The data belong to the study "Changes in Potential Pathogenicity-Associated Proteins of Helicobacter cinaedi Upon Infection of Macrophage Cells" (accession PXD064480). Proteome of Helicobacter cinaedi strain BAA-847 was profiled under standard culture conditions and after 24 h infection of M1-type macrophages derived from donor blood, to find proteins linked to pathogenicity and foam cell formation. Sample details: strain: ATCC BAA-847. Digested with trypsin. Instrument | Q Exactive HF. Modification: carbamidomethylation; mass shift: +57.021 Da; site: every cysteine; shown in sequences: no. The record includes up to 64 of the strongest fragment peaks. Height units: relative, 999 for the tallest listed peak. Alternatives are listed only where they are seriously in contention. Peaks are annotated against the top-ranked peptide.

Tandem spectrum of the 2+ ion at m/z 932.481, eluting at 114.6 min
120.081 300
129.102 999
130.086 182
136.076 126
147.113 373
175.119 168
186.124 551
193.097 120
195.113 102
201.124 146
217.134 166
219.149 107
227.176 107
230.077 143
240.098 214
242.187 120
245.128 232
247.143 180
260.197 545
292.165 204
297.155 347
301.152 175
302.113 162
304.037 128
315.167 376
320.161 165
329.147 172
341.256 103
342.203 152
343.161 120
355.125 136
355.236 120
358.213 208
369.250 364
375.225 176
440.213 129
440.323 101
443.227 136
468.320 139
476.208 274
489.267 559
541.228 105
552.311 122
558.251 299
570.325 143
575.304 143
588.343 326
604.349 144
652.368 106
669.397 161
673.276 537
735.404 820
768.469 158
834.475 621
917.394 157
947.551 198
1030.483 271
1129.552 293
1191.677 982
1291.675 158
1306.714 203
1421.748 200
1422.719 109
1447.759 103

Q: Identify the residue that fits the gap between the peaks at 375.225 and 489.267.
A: Between the peaks lies a gap of 114.042, matching asparagine (N), for which the residue mass is 114.043.

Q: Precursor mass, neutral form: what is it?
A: 1862.947 Da, calculated as (m/z − 1.00728) × 2.

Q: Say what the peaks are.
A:
y1 +K	147.11
y2 +I	260.20
y3 +D	375.23
y4 +N	489.27
y5 +V	588.34
y6 +F	735.40
y7 +V	834.48
y8 +I	947.55
y10 +PF	1191.68
y11 +D	1306.71
y12 +D	1421.75
b2 +GK	186.12
b3 +E	315.17
b4 +Q	443.23
b5 +D	558.25
b6 +D	673.28
b8 +PF	917.39
b9 +I	1030.48
b10 +V	1129.55
y1-H2O	129.10
y1-NH3	130.09
y2-H2O	242.19
y5-H2O	570.33
b3-H2O	297.16
b5-NH3	541.23
int PF-CO	217.13
int VF-CO	219.15
int ND	230.08
int PF	245.13
int VF	247.14
int VND	329.15
int NDI	343.16
int PFI	358.21
int PFIVF	604.35
imm F	120.08

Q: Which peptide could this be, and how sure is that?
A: GKEQDDPFIVFVNDIK, confident

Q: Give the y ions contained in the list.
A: y1, y2, y3, y4, y5, y6, y7, y8, y10, y11 and y12.

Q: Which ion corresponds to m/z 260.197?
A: The peak at m/z 260.197 is assigned to y2, which represents the last 2 residues (IK), charge 1+.